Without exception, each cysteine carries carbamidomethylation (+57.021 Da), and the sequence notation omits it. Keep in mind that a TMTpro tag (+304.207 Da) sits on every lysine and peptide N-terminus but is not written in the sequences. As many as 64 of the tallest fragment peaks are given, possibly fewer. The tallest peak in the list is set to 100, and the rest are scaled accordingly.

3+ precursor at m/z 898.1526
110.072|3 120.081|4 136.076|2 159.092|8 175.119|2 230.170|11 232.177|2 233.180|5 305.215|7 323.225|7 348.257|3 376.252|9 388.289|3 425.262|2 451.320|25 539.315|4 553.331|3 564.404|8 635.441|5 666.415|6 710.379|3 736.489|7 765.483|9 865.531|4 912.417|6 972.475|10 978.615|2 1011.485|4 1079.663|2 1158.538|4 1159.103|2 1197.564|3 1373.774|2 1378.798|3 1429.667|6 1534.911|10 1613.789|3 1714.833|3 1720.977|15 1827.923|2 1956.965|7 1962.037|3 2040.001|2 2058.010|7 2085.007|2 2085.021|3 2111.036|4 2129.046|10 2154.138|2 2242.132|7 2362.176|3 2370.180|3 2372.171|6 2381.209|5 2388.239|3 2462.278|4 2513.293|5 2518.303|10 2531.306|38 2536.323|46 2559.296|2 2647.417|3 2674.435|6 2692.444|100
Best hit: AYGNFDADRDALTLETAIK - 99%
Modifications: only the fixed ones; Molecular formula: C107[13C]14H192N26[15N]4O38; Precursor mass error: -0.2 ppm; Matched intensity: 56%; Backbone bonds with an ion: 13 of 18; Protein match: Annexin (ANXA2, A0A9F2WG30); Location: 30-48; Order not fixed by the main ion series: G3-N4, F5-D6, A7-D8, R9-D10, A11-L12
Peak identities:
120.081,F immonium
136.076,Y immonium
305.215,whole tag
348.257,a1
376.252,b1
451.320,y1
539.315,b2
564.404,y2
635.441,y3
710.379,b4
736.489,y4
865.531,y5
972.475,b6
978.615,y6
1079.663,y7
1158.538,b8
1159.103,y18²⁺
1429.667,b10
1534.911,y11
1613.789,b12
1714.833,b13
1720.977,y13
1827.923,b14
1956.965,b15
2040.001,b16-H2O
2058.010,b16
2111.036,b17-H2O
2129.046,b17
2154.138,y17
2242.132,b18
2692.444,precursor

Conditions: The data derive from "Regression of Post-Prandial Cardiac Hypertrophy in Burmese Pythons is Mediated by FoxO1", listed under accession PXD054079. Sample from Python bivittatus. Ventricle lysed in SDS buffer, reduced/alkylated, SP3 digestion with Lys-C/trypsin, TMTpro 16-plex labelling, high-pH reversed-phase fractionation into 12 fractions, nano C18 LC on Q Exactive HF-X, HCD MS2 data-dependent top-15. Recorded for this sample: material: heart ventricle tissue; mixed: pooled feeding timepoints (TMT multiplex). The digesting enzyme was trypsin. The instrument was Q Exactive HF-X. Processing: isotope clusters collapsed and converted to charge 1; other peaks left as measured.